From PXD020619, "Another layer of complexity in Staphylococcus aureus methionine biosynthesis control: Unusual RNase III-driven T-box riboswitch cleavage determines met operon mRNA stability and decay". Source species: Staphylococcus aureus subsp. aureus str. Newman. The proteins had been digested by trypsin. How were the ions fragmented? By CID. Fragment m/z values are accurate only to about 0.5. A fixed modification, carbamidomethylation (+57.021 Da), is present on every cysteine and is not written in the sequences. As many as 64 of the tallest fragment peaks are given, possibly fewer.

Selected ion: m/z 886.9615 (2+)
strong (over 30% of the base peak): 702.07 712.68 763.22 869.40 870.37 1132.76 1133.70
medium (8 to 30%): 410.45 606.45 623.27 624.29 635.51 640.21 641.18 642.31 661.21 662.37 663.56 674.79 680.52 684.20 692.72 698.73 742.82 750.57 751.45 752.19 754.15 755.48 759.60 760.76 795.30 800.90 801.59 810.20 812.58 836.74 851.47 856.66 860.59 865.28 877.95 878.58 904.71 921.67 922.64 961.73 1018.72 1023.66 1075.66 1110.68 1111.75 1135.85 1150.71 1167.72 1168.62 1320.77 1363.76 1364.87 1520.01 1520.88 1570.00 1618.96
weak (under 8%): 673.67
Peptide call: TFTGPHGGGGPGSGPVGVVK(+8) (0.99)
Calculated mass: 1771.9097 Da | Error: -0.7 ppm | Matched intensity: 68% | Backbone bonds with an ion: 16 of 19 | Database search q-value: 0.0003 | Protein match: Probable glycine dehydrogenase (decarboxylating) subunit 2 (gcvPB, A6QH79) | Protein positions: 274-293 | Species: Staphylococcus aureus | Order taken from the database: P11-G12, P15-V16, G17-V18
Ion assignments:
410.45 → y4
606.45 → y6
623.27 → b6-H2O
624.29 → b6-H2O isotope
635.51 → y15²⁺
663.56 → y7
673.67 → b16-H2O²⁺
680.52 → b7-H2O
684.20 → y16²⁺
702.07 → b17-H2O²⁺
712.68 → y17²⁺
750.57 → y8
755.48 → b8
763.22 → y18²⁺
810.20 → b19²⁺
812.58 → b9
836.74 → y19²⁺
851.47 → b10-H2O
869.40 → b10
870.37 → b10 isotope
877.95 → p-H2O²⁺
904.71 → y10
961.73 → y11
1018.72 → y12
1023.66 → b12
1075.66 → y13
1110.68 → b13
1132.76 → y14
1133.70 → y14 isotope
1167.72 → b14
1168.62 → b14 isotope
1363.76 → b16
1364.87 → b16 isotope
1520.01 → b18
1520.88 → b18 isotope
1618.96 → b19